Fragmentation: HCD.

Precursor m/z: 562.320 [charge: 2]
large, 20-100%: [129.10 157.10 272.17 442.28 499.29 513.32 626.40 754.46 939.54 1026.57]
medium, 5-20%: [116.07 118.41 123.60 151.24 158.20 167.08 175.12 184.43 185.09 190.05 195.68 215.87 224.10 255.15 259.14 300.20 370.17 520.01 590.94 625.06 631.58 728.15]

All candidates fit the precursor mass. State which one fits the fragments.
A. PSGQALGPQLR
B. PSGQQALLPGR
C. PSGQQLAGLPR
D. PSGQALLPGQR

The answer is C, PSGQQLAGLPR. Ion matches (b and y): 7 for A, 8 for B, 10 for C and 6 for D.

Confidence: highly likely, 90%
Peak annotations:
y1	175.12
y2	272.17
y4	442.28
y5	513.32
y6	626.40
y7	754.46
y9	939.54
y10	1026.57
b2	185.09
b4	370.17
y2-NH3	255.15
b2-H2O	167.08
b3-H2O	224.10
a2	157.10